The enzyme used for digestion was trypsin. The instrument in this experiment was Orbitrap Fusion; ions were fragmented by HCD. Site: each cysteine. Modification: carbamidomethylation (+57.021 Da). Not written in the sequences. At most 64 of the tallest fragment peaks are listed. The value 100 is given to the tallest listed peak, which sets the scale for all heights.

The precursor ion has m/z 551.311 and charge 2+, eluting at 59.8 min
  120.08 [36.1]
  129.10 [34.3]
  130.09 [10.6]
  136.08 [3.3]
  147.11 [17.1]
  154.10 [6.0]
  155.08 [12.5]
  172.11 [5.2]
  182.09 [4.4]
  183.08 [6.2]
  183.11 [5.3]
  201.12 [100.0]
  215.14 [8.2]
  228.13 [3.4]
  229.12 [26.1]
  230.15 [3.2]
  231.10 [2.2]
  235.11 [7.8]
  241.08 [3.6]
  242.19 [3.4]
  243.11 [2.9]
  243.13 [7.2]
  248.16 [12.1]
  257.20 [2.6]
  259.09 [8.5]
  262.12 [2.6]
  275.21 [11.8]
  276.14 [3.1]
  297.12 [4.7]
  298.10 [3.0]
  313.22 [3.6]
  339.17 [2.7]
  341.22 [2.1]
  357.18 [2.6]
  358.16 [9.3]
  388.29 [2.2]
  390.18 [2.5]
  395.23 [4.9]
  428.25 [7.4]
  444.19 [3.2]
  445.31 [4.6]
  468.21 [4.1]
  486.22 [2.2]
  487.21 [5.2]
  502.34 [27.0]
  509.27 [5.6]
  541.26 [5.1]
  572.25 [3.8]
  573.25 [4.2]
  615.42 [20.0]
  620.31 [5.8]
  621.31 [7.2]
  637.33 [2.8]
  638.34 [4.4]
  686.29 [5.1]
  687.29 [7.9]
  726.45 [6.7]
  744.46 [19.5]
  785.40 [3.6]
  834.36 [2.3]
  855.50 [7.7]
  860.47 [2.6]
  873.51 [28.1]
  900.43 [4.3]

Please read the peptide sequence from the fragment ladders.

The precursor at m/z 551.311 with charge 2+ has a neutral mass of 1100.607 Da.

We read the y series from the C-terminus, starting from water plus a proton (19.018):
y1 147.11: +128.09 = K
y2 275.21: +128.10 = K
y3 388.29: +113.08 = L/I
y4 445.31: +57.02 = G
y5 502.34: +57.03 = G
y6 615.42: +113.08 = L/I
y7 744.46: +129.04 = E
y8 873.51: +129.05 = E
From the final y ion to the whole peptide (MH+): 228.10 = a gap that may be D + L/I, or E + V, or M + P, or N + N (this step gives no order)

The b-ion series, read from the N-terminus, with a start of 1.007 (one proton):
b2 229.12: +228.11 = a gap that may be D + L/I, or E + V, or M + P (this step gives no order)
b3 358.16: +129.04 = E
b4 487.21: +129.05 = E

Together the steps give {228.11}EELGGLKK, with each open stretch written as its mass. Each L may be isoleucine.

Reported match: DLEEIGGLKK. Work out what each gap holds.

228.11: DL, 228.111 by calculation
The peptide's calculated mass is 1100.608 Da.

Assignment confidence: very high, 99%
Fragment ions: 147.11 is y(1), 275.21 is y(2), 388.29 is y(3), 445.31 is y(4), 502.34 is y(5), 615.42 is y(6), 744.46 is y(7), 873.51 is y(8), 229.12 is b(2), 358.16 is b(3), 487.21 is b(4), 129.10 is y(1)-H2O, 130.09 is y(1)-NH3, 257.20 is y(2)-H2O, 726.45 is y(7)-H2O, 855.50 is y(8)-H2O, 428.25 is y(8)-H2O++, 201.12 is a(2), 215.14 is int LE-CO, 228.13 is int IGG, 231.10 is int EE-CO, 241.08 is int EE-H2O, 242.19 is int LK, 243.13 is int LE, 259.09 is int EE, 341.22 is int IGGL, 357.18 is int EIGG